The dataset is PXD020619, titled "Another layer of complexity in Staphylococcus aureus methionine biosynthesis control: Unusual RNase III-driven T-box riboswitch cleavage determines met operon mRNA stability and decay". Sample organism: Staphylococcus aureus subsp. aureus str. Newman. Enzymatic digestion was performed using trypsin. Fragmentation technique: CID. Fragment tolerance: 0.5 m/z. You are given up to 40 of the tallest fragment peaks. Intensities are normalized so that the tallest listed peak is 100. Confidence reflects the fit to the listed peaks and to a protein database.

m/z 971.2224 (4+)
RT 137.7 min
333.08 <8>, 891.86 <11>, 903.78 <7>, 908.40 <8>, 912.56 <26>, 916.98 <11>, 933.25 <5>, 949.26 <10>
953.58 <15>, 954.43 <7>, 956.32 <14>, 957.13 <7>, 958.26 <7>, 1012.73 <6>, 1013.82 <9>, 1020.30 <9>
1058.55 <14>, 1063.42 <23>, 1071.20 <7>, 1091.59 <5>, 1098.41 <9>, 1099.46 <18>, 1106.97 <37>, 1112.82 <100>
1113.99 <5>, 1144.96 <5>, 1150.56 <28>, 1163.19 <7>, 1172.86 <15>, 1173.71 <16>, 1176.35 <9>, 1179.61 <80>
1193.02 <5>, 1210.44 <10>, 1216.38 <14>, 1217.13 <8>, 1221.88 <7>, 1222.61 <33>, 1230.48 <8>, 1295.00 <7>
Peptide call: LYVSK(+8.01)FDQDVLEVIPEEQGDTEGTLVGYADNYMK(+8.01)
Match confidence: weak
Measured neutral mass: 3880.860 Da
Fragment annotation:
912.56: y7
1071.20: b18 2+
1099.46: b19 2+
1112.82: y20 2+